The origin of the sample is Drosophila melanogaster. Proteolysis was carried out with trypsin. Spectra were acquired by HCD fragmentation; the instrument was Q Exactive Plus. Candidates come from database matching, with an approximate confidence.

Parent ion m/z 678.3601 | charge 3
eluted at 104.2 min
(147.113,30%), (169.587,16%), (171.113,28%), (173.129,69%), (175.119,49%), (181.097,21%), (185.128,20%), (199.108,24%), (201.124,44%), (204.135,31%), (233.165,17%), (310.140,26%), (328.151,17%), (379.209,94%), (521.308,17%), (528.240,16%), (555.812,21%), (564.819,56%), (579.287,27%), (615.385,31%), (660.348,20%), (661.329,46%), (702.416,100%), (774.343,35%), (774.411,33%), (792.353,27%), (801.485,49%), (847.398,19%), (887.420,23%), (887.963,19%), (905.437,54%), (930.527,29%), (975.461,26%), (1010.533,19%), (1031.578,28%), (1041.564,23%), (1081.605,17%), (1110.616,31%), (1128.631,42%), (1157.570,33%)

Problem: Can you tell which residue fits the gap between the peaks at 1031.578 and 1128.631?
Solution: It works out to 97.053, which fits proline (P) (residue mass 97.053).

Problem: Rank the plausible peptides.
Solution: APSSNAYTLPTEVSLQQVK
Probability: 0.99

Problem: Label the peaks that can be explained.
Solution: 147.11 y1 | 171.11 int PT-CO | 173.13 int SL-CO | 181.10 int PT-H2O | 199.11 int PT | 201.12 int SL | 310.14 int PTE-H2O | 328.15 int PTE | 528.24 b6 | 555.81 y10-H2O²⁺ | 564.82 y10²⁺ | 615.39 y5 | 702.42 y6 | 774.34 b8-H2O | 792.35 b8 | 801.49 y7 | 887.42 b9-H2O | 905.44 b9 | 930.53 y8 | 1031.58 y9 | 1110.62 y10-H2O | 1128.63 y10

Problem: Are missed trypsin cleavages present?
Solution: No site was missed.

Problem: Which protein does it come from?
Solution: Peptide-N(4)-(N-acetyl-beta-glucosaminyl)asparagine amidase (Pngl, Q7KRR5), residues 87 to 105.

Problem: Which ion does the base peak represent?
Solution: The peak at m/z 702.416 comes from y6, that is, the last 6 residues (SLQQVK), charge 1+.